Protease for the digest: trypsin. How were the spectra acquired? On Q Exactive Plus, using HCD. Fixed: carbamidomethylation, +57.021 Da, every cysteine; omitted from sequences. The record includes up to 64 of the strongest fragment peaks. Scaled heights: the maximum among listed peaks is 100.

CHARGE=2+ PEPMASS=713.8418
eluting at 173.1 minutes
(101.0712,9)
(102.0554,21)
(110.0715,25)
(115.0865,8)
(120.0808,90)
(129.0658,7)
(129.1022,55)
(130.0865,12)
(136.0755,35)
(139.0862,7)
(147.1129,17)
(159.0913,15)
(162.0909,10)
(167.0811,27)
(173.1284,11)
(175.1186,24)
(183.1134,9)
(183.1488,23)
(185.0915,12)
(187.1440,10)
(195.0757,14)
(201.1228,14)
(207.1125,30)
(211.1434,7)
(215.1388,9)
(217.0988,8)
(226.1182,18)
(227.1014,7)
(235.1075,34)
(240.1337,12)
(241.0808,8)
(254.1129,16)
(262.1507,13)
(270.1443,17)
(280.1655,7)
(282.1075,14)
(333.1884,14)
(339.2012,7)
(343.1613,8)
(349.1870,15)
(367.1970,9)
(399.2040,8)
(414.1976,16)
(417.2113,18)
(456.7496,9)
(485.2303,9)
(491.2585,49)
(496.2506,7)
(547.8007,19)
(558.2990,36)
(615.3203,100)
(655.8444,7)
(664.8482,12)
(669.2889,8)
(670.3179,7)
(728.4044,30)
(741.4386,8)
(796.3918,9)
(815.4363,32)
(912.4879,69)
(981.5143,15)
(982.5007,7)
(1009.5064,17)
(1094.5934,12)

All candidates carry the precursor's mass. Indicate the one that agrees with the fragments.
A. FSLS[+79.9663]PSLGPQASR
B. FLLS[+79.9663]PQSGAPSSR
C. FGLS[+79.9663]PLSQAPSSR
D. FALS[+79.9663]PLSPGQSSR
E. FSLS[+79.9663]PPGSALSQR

The peptide is FSLS[+79.9663]PSLGPQASR (A).

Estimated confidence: 99%
Labelled peaks: imm. Q 101.0712, imm. F 120.0808, int PS-H2O 167.0811, int SL-CO 173.1284, y1 175.1186, int SL-H2O 183.1134, int PS 185.0915, int SL 201.1228, a2 207.1125, b2-H2O 217.0988, int PQ 226.1182, b2 235.1075, y2 262.1507, y3 333.1884, b4-H3PO4 417.2113, y9 2+ 456.7496, y10-H3PO4 2+ 491.2585, y11-H3PO4 2+ 547.8007, y5 558.2990, y6 615.3203, prec-H3PO4 2+ 664.8482, y7 728.4044, y8 815.4363, y9 912.4879, y10-H3PO4 981.5143, y11-H3PO4 1094.5934